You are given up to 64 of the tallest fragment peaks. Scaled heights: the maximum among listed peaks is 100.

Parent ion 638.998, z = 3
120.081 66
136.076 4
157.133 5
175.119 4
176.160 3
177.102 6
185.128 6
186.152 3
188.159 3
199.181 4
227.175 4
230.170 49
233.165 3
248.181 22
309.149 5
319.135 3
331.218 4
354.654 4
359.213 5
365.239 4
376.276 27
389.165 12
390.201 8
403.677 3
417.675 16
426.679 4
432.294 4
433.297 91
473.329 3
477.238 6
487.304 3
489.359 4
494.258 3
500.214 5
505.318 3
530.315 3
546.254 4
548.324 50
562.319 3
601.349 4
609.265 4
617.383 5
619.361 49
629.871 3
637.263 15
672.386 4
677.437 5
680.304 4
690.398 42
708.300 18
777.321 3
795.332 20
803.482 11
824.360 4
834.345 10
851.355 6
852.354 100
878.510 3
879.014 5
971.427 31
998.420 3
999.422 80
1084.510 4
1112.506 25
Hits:
1) (tmt)-C(cam)SC(cam)ASGFLLAADGK(tmt), 99%
Mods: a TMT 6/10/11-plex tag on the N-terminus, carbamidomethylation on C1, carbamidomethylation on C3 and a TMT 6/10/11-plex tag on K14; Formula: C76[13C]8H137N19[15N]2O25S2; Calculated monoisotopic mass: 1913.9745 Da; Intensity explained: 81%; Cleavages seen: 12 of 13; Precursor neutral mass: 1913.972 Da; Order not shown by the fragments: S2-C3
Peak labels:
120.081 66 imm. F
136.076 4 unknown
157.133 5 LA-CO internal
175.119 4 unknown
176.160 3 unknown
177.102 6 unknown
185.128 6 LA internal
186.152 3 unknown
188.159 3 unknown
199.181 4 LL-CO internal
227.175 4 LL internal
230.170 49 tag ion
233.165 3 unknown
248.181 22 unknown
309.149 5 unknown
319.135 3 unknown
331.218 4 unknown
354.654 4 unknown
359.213 5 unknown
365.239 4 unknown
376.276 27 y1
389.165 12 unknown
390.201 8 b1
403.677 3 unknown
417.675 16 unknown
426.679 4 unknown
432.294 4 unknown
433.297 91 y2
473.329 3 unknown
477.238 6 unknown
487.304 3 unknown
489.359 4 unknown
494.258 3 unknown
500.214 5 unknown
505.318 3 unknown
530.315 3 y3-H2O
546.254 4 unknown
548.324 50 y3
562.319 3 unknown
601.349 4 y4-H2O
609.265 4 a3
617.383 5 unknown
619.361 49 y4
629.871 3 unknown
637.263 15 b3
672.386 4 y5-H2O
677.437 5 unknown
680.304 4 a4
690.398 42 y5
708.300 18 b4
777.321 3 b5-H2O
795.332 20 b5
803.482 11 y6
824.360 4 a6
834.345 10 b6-H2O
851.355 6 unknown
852.354 100 b6
878.510 3 unknown
879.014 5 unknown
971.427 31 a7
998.420 3 unknown
999.422 80 b7
1084.510 4 a8
1112.506 25 b8

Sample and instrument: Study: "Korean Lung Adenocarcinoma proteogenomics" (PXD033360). The analysed material came from Homo sapiens. Experimental condition: material: lung tissue; clinical group: never-smoker lung adenocarcinoma without EGFR or ALK alteration; extract: tryptic peptides, high-pH reversed-phase fraction, global proteome; fraction: 4. Digestion: trypsin. Instrument = Q Exactive; fragmentation = HCD.